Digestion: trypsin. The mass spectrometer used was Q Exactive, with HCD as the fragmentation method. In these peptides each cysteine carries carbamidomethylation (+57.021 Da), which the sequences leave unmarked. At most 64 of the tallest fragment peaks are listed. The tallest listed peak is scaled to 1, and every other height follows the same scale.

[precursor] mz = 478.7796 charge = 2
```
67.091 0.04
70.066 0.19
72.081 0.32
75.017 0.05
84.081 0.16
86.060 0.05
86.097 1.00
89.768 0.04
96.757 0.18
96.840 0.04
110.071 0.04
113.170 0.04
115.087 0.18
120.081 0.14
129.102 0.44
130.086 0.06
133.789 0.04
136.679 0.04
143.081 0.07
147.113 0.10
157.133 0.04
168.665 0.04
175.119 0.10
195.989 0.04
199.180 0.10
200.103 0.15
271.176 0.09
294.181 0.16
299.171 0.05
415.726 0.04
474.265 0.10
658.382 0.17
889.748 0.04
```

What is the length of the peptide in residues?
10 amino acid residues.

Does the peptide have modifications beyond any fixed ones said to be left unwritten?
No reportable modification.

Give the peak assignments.
72.08 [imm(V)] | 86.10 [imm(L/I)] | 115.09 [a2] | 143.08 [b2] | 175.12 [y1] | 200.10 [b3] | 271.18 [a4] | 294.18 [y5(2+)] | 299.17 [b4] | 474.27 [y4] | 658.38 [y6]

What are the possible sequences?
1. AAGVAIGLER (99%)

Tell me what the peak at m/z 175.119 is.
The annotation at m/z 175.119 is y1, which stands for the last residue (R), charge 1+.

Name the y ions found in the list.
y1, y4, y5 and y6.

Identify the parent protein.
UDP-glucuronosyltransferase (TRIADDRAFT_13360, B3RST3, Trichoplax adhaerens), residues 313 to 322.

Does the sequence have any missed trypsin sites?
No.